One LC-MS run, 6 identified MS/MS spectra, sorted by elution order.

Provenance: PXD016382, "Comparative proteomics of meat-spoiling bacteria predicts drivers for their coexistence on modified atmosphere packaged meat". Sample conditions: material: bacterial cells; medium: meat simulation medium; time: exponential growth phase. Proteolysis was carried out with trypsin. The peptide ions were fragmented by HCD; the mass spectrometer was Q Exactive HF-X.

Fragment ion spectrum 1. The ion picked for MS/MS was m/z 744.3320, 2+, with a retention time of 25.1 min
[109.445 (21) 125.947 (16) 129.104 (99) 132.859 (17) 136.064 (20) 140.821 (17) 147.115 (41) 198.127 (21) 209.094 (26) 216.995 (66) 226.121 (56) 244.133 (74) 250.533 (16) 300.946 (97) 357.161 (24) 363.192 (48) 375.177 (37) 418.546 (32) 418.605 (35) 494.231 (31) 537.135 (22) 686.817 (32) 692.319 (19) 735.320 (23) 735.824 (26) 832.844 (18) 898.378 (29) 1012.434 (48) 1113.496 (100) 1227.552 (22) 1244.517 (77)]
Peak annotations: 147.115 = y1, 363.192 = y3, 494.231 = y4, 898.378 = y8, 1012.434 = y9, 1113.496 = y10, 1244.517 = y11, 686.817 = y12++, 244.133 = b2, 375.177 = b3, 129.104 = y1-H2O, 226.121 = b2-H2O, 357.161 = b3-H2O, 735.320 = precursor-H2O++, 735.824 = precursor-NH3++
Best candidate: DKMTNSSTEMTDK
Confidence: firm, 99%
Monoisotopic mass: 1486.6280 Da
Mass error: +14.4 ppm
Residues the ladder does not order: S6-E9, T11-D12

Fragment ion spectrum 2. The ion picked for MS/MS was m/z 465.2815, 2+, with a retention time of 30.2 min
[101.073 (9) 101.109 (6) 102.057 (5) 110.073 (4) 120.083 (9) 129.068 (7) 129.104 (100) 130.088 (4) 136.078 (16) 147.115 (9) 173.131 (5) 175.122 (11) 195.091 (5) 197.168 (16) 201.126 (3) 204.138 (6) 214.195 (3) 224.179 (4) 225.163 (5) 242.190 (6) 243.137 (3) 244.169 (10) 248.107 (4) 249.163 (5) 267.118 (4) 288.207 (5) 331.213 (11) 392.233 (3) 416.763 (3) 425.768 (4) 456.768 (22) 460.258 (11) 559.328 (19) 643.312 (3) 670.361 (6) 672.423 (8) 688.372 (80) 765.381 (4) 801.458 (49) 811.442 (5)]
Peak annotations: 175.122 = y1, 331.213 = y3, 460.258 = y4, 559.328 = y5, 688.372 = y6, 801.458 = y7, 242.190 = b2, 670.361 = y6-H2O, 224.179 = b2-H2O, 225.163 = b2-NH3, 101.109 = a1, 214.195 = a2, 456.768 = precursor-NH3++, 243.137 = int(IE), 102.057 = imm E
Best candidate: KIEVEGVR
Confidence: firm, 99%
Monoisotopic mass: 928.5342 Da
Mass error: +15.3 ppm
Residues the ladder does not order: G6-V7

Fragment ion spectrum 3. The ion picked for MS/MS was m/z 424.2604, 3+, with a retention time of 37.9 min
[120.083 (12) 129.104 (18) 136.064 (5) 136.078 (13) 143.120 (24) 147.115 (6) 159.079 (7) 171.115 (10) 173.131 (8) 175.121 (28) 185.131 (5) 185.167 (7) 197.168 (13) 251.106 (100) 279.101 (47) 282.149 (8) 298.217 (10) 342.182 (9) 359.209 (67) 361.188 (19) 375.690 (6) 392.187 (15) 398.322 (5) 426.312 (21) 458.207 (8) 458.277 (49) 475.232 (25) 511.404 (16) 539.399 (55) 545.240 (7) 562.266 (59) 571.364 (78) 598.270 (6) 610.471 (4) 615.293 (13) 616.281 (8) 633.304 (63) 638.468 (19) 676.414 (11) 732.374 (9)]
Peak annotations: 175.121 = y1, 361.188 = y3, 475.232 = y4, 562.266 = y5, 633.304 = y6, 732.374 = y7, 426.312 = b4, 539.399 = b5, 638.468 = b6, 458.207 = y4-NH3, 545.240 = y5-NH3, 615.293 = y6-H2O, 616.281 = y6-NH3, 511.404 = a5, 610.471 = a6, 298.217 = int(ILA)
Best candidate: KILAIVASNGER
Confidence: firm, 99%
Monoisotopic mass: 1269.7405 Da
Mass error: +14.8 ppm
Residues the ladder does not order: K1-A4, G10-E11
Likely interfering peptide: DYLVPSR [z=2] - 279.101 = b2, 359.209 = y3, 392.187 = b3, 458.277 = y4, 571.364 = y5

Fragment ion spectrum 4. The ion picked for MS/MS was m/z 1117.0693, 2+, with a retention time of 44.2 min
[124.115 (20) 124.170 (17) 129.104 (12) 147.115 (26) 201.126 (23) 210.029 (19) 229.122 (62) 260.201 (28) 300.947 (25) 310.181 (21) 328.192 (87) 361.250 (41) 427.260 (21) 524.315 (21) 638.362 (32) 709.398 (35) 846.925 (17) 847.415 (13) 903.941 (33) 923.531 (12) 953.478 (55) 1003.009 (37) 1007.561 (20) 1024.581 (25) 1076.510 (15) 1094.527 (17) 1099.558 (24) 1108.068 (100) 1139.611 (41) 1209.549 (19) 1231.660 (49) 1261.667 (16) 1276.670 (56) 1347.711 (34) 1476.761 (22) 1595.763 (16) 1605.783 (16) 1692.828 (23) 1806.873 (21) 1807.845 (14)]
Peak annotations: 147.115 = y1, 260.201 = y2, 361.250 = y3, 524.315 = y4, 638.362 = y5, 709.398 = y6, 923.531 = y8, 1024.581 = y9, 1139.611 = y10, 1276.670 = y11, 1347.711 = y12, 1476.761 = y13, 1605.783 = y14, 1692.828 = y15, 846.925 = y15++, 1806.873 = y16, 903.941 = y16++, 953.478 = y17++, 1003.009 = y18++, 229.122 = b2, 328.192 = b3, 427.260 = b4, 1094.527 = b10, 1209.549 = b11, 1595.763 = b15, 129.104 = y1-H2O, 1007.561 = y9-NH3, 310.181 = b3-H2O, 1076.510 = b10-H2O, 201.126 = a2, 1108.068 = precursor-H2O++
Best candidate: EVVVNSEEAHDTTLANYTIK
Confidence: firm, 99%
Monoisotopic mass: 2232.0910 Da
Mass error: +14.8 ppm
Residues the ladder does not order: E1-V2, T13-L14

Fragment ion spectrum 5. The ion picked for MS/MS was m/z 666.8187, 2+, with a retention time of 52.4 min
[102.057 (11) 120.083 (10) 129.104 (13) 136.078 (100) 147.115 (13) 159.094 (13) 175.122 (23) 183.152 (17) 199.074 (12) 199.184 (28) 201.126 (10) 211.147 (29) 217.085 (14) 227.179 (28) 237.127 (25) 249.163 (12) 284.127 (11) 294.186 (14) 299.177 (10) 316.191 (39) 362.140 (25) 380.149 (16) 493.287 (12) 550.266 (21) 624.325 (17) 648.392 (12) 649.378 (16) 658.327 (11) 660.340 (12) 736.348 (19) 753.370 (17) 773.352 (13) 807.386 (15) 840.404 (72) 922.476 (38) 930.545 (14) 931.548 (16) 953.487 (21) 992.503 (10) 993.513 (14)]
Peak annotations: 147.115 = y1, 294.186 = y2, 493.287 = y4, 624.325 = y5, 753.370 = y6, 840.404 = y7, 953.487 = y8, 217.085 = b2, 380.149 = b3, 129.104 = y1-H2O, 736.348 = y6-NH3, 550.266 = y9-NH3++, 199.074 = b2-H2O, 362.140 = b3-H2O, 102.057 = a1, 201.126 = int(LS), 120.083 = imm F, 136.078 = imm Y
Best candidate: ESYLSEMAQFK
Confidence: firm, 99%
Monoisotopic mass: 1331.6068 Da
Mass error: +12.1 ppm
Residues the ladder does not order: E1-S2, A8-Q9

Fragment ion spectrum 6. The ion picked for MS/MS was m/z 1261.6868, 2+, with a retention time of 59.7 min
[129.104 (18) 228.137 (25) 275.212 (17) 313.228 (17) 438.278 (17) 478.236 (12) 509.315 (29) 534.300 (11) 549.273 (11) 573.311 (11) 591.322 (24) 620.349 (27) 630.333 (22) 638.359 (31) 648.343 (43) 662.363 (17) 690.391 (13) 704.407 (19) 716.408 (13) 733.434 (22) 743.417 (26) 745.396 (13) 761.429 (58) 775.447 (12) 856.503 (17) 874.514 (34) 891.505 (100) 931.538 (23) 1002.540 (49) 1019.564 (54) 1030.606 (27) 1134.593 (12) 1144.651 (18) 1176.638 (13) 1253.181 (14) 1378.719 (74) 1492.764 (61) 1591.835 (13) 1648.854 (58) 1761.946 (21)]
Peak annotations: 275.212 = y2, 438.278 = y3, 509.315 = y4, 638.359 = y5, 891.505 = y8, 1019.564 = y9, 1134.593 = y10, 1378.719 = y12, 1492.764 = y13, 1591.835 = y14, 1648.854 = y15, 1761.946 = y16, 1176.638 = y22++, 228.137 = b3, 648.343 = b7, 761.429 = b8, 874.514 = b9, 931.538 = b10, 1030.606 = b11, 1144.651 = b12, 129.104 = y1-H2O, 620.349 = y5-H2O, 1002.540 = y9-NH3, 630.333 = b7-H2O, 743.417 = b8-H2O, 856.503 = b9-H2O, 733.434 = a8, 1253.181 = precursor-NH3++
Best candidate: AVGLSGYLLGVNPFDQPGVEAYKK
Confidence: good, 95%
Monoisotopic mass: 2521.3217 Da
Mass error: +14.8 ppm
Residues the ladder does not order: A1-V2, L4-Y7, P13-F14, P17-V19